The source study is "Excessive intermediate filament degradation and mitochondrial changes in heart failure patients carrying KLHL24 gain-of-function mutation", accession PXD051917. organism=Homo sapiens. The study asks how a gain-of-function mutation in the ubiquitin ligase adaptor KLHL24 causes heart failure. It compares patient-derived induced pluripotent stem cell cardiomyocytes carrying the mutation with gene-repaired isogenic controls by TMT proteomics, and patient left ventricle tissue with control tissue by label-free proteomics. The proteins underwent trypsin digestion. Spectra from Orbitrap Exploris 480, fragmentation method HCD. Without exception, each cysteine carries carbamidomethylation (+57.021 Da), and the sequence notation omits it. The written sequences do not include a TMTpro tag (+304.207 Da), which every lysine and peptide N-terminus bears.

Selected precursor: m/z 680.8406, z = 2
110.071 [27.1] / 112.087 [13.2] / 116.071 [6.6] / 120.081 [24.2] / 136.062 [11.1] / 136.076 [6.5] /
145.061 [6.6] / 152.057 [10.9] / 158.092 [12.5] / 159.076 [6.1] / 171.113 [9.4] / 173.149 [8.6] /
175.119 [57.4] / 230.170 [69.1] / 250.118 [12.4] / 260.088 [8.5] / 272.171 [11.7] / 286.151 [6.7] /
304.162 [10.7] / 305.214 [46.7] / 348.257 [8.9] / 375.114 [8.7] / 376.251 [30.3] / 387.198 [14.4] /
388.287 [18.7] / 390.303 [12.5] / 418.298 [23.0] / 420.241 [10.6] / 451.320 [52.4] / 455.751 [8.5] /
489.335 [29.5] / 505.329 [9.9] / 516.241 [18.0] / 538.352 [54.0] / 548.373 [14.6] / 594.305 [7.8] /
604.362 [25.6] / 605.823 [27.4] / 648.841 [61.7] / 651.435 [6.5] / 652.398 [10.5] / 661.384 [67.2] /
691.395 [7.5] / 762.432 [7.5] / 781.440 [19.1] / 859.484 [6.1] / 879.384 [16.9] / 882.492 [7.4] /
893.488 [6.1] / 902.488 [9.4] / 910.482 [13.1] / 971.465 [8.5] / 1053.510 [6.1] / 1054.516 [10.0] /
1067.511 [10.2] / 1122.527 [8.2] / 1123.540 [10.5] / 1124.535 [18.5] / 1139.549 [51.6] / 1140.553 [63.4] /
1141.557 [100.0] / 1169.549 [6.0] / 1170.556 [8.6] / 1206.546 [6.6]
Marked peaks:
112.087	Imm-R-NH3
120.081	Imm-F
158.092	y1-NH3
175.119	y1
286.151	y2-H2O
304.162	y2
305.214	tag ion
387.198	y3-CH4SO
390.303	a1
418.298	b1
505.329	b2
516.241	y4-CH4SO
648.841	precursor-CH4SO++
652.398	b3
781.440	b4
879.384	y7-CH4SO
882.492	a5
910.482	b5
ID: LSFEEM[Oxidation]ER, probability 99%
Molecular formula: C52[13C]7H94N12[15N]2O20S; Monoisotopic mass: 1359.6665 Da; Mass error: +0.1 ppm; Share of listed intensity explained: 29%; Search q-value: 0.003; Protein match: Nexilin (NEXN, Q0ZGT2); Location: 312-319; Taxon: Homo sapiens; Order not fixed by the main ion series: none